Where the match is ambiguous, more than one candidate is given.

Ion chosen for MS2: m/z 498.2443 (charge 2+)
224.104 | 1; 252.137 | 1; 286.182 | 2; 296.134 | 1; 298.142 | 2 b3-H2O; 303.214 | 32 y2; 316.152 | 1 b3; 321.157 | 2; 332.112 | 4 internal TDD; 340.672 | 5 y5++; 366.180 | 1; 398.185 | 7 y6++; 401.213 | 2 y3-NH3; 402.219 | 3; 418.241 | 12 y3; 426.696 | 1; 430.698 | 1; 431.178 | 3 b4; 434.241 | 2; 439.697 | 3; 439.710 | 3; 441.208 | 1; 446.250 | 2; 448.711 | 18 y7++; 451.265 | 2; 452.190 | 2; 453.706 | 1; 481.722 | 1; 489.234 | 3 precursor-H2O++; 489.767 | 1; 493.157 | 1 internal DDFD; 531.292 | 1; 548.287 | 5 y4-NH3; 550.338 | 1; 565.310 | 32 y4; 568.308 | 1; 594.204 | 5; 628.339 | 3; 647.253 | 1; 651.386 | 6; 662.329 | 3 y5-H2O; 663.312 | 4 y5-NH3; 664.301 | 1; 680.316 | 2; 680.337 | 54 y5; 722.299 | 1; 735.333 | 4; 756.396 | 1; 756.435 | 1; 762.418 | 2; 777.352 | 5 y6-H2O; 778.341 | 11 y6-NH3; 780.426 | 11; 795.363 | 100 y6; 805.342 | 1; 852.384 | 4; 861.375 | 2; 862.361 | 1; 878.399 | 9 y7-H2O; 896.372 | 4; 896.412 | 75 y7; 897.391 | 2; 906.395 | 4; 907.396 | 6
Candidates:
1. VTDDFDKR | 99%
PTMs: none
Calculated monoisotopic mass: 994.4720 Da
Precursor mass error: +2.1 ppm
Backbone bonds with an ion: 6 of 7
Neutral mass: 994.474 Da
Order not fixed by the main ion series: K7-R8
Apparently also in the isolation window: SKETVLYR, 2+, precursor 498.28. Ions: y3 451.265, y4 550.338, y5 651.386, y6 780.426

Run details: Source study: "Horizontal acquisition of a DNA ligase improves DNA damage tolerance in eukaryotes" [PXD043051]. The sample under study is from Adineta vaga. The proteins were cleaved with trypsin. Mass spectrometer used: timsTOF Pro.